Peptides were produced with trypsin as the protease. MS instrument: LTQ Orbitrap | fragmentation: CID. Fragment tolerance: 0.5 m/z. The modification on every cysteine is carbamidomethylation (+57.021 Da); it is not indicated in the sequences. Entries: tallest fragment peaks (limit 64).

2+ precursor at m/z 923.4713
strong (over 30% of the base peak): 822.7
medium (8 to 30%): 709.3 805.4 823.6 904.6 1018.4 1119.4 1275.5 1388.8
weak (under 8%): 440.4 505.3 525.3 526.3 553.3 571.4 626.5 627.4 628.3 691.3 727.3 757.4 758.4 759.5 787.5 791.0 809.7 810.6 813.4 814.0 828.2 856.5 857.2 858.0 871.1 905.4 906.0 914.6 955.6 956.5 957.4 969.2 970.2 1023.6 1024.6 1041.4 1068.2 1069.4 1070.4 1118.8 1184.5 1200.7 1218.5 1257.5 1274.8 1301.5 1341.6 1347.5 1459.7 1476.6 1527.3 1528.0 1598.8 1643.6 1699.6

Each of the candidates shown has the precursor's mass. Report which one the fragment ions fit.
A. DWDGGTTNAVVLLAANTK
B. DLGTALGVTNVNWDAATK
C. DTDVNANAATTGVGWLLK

B = DLGTALGVTNVNWDAATK.

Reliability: high
Fragment annotation: y5 (505.3), b6-H2O (553.3), b6 (571.4), b7 (628.3), y6 (691.3), b8-H2O (709.3), b8 (727.3), y7 (805.4), b9-H2O (810.6), b9 (828.2), y8 (904.6), y9 (1018.4), b11-H2O (1023.6), b11 (1041.4), y10 (1119.4), y11 (1218.5), y12 (1275.5), b13 (1341.6), y13 (1388.8), b16 (1598.8), b17 (1699.6)